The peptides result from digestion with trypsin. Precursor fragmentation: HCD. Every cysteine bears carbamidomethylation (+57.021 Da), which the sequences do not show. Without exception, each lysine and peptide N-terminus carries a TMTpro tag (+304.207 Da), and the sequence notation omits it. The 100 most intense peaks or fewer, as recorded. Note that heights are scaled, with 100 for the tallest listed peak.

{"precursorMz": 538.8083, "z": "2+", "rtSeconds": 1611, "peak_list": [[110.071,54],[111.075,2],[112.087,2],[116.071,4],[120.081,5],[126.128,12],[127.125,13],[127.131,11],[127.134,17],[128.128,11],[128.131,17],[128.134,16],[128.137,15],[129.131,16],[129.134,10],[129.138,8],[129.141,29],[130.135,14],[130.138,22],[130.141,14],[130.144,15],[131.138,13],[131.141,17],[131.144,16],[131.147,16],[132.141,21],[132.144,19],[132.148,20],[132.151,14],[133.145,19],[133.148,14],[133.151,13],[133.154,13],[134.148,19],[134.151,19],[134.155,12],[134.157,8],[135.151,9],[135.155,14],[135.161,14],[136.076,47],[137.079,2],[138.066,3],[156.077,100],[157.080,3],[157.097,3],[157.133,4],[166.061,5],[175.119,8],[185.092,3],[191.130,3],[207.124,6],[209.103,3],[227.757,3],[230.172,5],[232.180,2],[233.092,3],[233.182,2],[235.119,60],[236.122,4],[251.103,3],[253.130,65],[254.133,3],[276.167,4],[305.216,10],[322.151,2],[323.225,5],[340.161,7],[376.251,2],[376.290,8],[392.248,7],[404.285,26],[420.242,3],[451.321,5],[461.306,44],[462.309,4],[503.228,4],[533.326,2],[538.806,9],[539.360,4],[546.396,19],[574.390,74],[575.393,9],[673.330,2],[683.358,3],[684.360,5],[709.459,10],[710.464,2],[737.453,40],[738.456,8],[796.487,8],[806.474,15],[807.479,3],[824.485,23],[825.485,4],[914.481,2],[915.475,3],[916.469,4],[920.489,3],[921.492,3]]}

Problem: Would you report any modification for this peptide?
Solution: Modifications to report: none.

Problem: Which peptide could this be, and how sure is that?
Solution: VGIYSPH
Probability: 98%
Other candidates: none close

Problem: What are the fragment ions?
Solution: 110.07 [immonium H], 111.08 [immonium H isotope], 126.13 [reporter ion], 127.13 [reporter ion], 127.13 [reporter ion], 127.13 [reporter ion], 128.13 [reporter ion], 128.13 [reporter ion], 128.13 [reporter ion], 128.14 [reporter ion], 129.13 [reporter ion], 129.13 [reporter ion], 129.14 [reporter ion], 129.14 [reporter ion], 130.14 [reporter ion], 130.14 [reporter ion], 130.14 [reporter ion], 130.14 [reporter ion], 131.14 [reporter ion], 131.14 [reporter ion], 131.14 [reporter ion], 131.15 [reporter ion], 132.14 [reporter ion], 132.14 [reporter ion], 132.15 [reporter ion], 132.15 [reporter ion], 133.15 [reporter ion], 133.15 [reporter ion], 133.15 [reporter ion], 133.15 [reporter ion], 134.15 [reporter ion], 134.15 [reporter ion], 134.16 [reporter ion], 134.16 [reporter ion], 135.15 [reporter ion], 135.16 [reporter ion], 135.16 [reporter ion], 136.08 [immonium Y], 137.08 [immonium Y isotope], 138.07 [y1-H2O], 156.08 [y1], 157.08 [y1 isotope], 157.10 [int(SP-CO)], 185.09 [int(SP)], 233.09 [int(YS-H2O)], 235.12 [y2-H2O], 236.12 [y2-H2O isotope], 251.10 [int(YS)], 253.13 [y2], 254.13 [y2 isotope], 305.22 [whole tag], 322.15 [y3-H2O], 340.16 [y3], 376.29 [a1], 404.29 [b1], 461.31 [b2], 462.31 [b2 isotope], 503.23 [y4], 538.81 [prec++], 546.40 [a3], 574.39 [b3], 575.39 [b3 isotope], 673.33 [y6], 709.46 [a4], 710.46 [a4 isotope], 737.45 [b4], 738.46 [b4 isotope], 796.49 [a5], 806.47 [b5-H2O], 807.48 [b5-H2O isotope], 824.49 [b5], 825.49 [b5 isotope]

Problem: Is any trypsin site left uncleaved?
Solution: Zero missed sites.

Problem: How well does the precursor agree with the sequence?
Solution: Since the calculated m/z is 538.8066, the error works out to +3.1 ppm.